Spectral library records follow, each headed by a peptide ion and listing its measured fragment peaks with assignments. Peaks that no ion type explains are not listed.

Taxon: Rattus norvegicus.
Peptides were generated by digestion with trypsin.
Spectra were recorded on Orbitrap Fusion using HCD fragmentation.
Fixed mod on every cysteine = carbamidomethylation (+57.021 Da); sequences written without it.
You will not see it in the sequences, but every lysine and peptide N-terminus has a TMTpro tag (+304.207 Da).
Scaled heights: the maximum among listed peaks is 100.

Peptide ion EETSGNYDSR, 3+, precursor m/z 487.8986
BEGIN PEAKS
136.08, 26 Imm-Y
145.06, 3 int SG
158.09, 15 y1-NH3+
172.07, 2 int GN
175.12, 40 y1+
244.14, 2 y2-H2O+
245.12, 7 y2-NH3+
250.12, 2 int NY-CO
262.15, 100 y2+
278.11, 3 int NY
279.10, 3 int YD
305.21, 17 intact tag
360.15, 3 y3-NH3+
377.18, 16 y3+
406.26, 10 a1+
434.26, 60 b1+
535.31, 12 a2+
540.24, 12 y4+
545.29, 2 b2-H2O+
563.30, 32 b2+
637.26, 3 y5-NH3+
646.34, 11 b3-H2O+
654.28, 7 y5+
664.35, 7 b3+
694.28, 6 y6-NH3+
711.31, 16 y6+
781.31, 2 y7-NH3+
798.34, 7 y7+
END PEAKS
Conf.: very high, 99%

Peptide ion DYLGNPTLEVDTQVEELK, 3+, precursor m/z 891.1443
BEGIN PEAKS
171.11, 7 int LG
181.10, 21 int PT-H2O
199.07, 5 int DT-H2O
199.11, 9 int PT
201.12, 5 int EV-CO
217.08, 5 int DT
229.12, 6 int EV
230.11, 11 int TQ
243.13, 10 int LE
294.18, 7 int PTL-H2O
305.21, 10 intact tag
312.19, 4 int PTL
327.13, 6 int DTQ-H2O
345.14, 6 int DTQ
420.24, 17 b1+
441.23, 12 int PTLE
451.32, 88 y1+
564.40, 32 y2+
583.30, 23 b2+
655.33, 5 int PTLEVD
668.39, 6 a3+
693.45, 19 y3+
696.39, 32 b3+
753.41, 26 b4+
804.48, 8 y4-H2O+
822.49, 27 y4+
839.46, 9 a5+
867.45, 100 b5+
921.56, 11 y5+
1047.55, 10 b7-H2O+
1049.61, 5 y6+
1065.55, 12 b7+
1178.64, 6 b8+
1307.68, 7 b9+
END PEAKS
Conf.: very high, 99%

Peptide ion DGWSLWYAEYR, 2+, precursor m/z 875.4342
BEGIN PEAKS
136.08, 98 Imm-Y
158.09, 34 y1-NH3+
159.09, 91 Imm-W
175.12, 90 y1+
201.09, 7 int AE
235.11, 13 int YA
244.11, 6 int GW
300.17, 7 int LW
305.21, 60 intact tag
313.13, 7 int GWS-H2O
321.16, 36 y2-NH3+
331.14, 7 int GWS
338.18, 100 y2+
387.20, 6 int WSL
420.24, 36 b1+
467.23, 8 y3+
477.26, 11 b2+
538.26, 13 y4+
635.35, 20 a3+
663.34, 15 b3+
684.30, 6 y5-NH3+
701.32, 11 y5+
732.36, 18 b4-H2O+
750.38, 35 b4+
845.45, 12 b5-H2O+
863.46, 44 b5+
887.40, 18 y6+
1049.54, 7 b6+
1087.52, 13 y8+
1330.62, 92 y10+
END PEAKS
Conf.: very high, 99%

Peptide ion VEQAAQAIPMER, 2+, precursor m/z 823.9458
BEGIN PEAKS
158.09, 7 y1-NH3+
175.12, 81 y1+
200.10, 15 int QA
201.11, 18 int PM-CO
229.10, 13 int PM
261.09, 6 int ME
271.14, 17 int QAA
287.14, 14 y2-NH3+
304.16, 8 y2+
305.21, 45 intact tag
311.13, 9 int EQA-H2O
329.15, 7 int EQA
342.18, 15 int AAQA
358.14, 19 int PME
376.29, 44 a1+
404.28, 58 b1+
418.18, 9 y3-NH3+
515.23, 59 y4-NH3+
532.25, 100 y4+
533.33, 32 b2+
633.39, 7 a3+
645.34, 18 y5+
661.38, 32 b3+
704.43, 6 a4+
716.38, 19 y6+
732.42, 32 b4+
803.46, 26 b5+
844.43, 14 y7+
915.47, 19 y8+
931.52, 27 b6+
986.51, 19 y9+
1002.55, 33 b7+
1097.54, 8 y10-NH3+
1114.57, 37 y10+
1115.64, 11 b8+
1243.61, 39 y11+
END PEAKS
Conf.: very high, 99%

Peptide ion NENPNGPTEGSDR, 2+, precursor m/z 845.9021
BEGIN PEAKS
175.12, 100 y1+
391.26, 8 a1+
419.26, 17 b1+
434.20, 59 y4+
520.31, 9 a2+
548.30, 31 b2+
662.34, 46 b3+
759.40, 9 b4+
761.34, 9 y7+
818.36, 15 y8+
837.39, 10 parent-NH3++
915.38, 16 y9-NH3+
1029.46, 41 y10+
1143.50, 18 y11+
END PEAKS
Conf.: very high, 99%

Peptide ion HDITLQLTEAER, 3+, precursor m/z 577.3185
BEGIN PEAKS
158.09, 5 y1-NH3+
175.12, 26 y1+
187.14, 14 int IT-CO
197.13, 6 int IT-H2O
201.09, 5 int EA
214.16, 4 int LQ-CO
215.14, 8 int IT
221.64, 51 b1++
231.10, 5 int TE
242.15, 8 int LQ
279.15, 100 b2++
287.14, 4 y2-NH3+
302.13, 4 int TEA
304.16, 3 y2+
305.21, 8 intact tag
335.70, 24 b3++
343.20, 3 int TLQ
358.17, 7 y3-NH3+
375.20, 19 y3+
377.21, 72 b4-H2O++
386.22, 23 b4++
414.28, 8 a1+
414.71, 3 y7-H2O++
433.76, 4 b5-H2O++
442.27, 20 b1+
504.24, 9 y4+
557.30, 60 b2+
605.29, 31 y5+
642.39, 4 a3+
670.38, 11 b3+
718.37, 31 y6+
753.42, 10 b4-H2O+
771.43, 8 b4+
828.42, 5 y7-H2O+
829.41, 14 y7-NH3+
846.43, 25 y7+
884.52, 3 b5+
959.52, 11 y8+
1060.56, 10 y9+
END PEAKS
Conf.: very high, 99%